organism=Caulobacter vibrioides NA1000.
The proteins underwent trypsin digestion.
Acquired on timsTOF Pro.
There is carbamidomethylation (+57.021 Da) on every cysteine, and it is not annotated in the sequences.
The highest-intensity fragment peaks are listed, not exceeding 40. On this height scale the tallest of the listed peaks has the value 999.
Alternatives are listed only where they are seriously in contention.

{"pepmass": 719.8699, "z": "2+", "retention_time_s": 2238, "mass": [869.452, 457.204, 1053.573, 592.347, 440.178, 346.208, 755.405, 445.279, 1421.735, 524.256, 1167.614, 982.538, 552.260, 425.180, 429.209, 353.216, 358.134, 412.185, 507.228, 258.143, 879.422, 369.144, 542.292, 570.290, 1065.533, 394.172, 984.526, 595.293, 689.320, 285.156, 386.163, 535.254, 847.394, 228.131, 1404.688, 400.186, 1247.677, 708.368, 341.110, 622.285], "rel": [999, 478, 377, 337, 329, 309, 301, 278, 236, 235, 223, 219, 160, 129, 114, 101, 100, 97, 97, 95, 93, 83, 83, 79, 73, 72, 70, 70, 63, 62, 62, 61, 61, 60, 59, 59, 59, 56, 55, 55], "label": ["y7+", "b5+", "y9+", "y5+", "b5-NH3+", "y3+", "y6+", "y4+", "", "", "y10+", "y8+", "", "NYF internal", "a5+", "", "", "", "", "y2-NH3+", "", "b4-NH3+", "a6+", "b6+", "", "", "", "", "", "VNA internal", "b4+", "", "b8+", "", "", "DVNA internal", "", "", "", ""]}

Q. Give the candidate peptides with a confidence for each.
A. GDVNAINYFVAQK (prob. 0.99)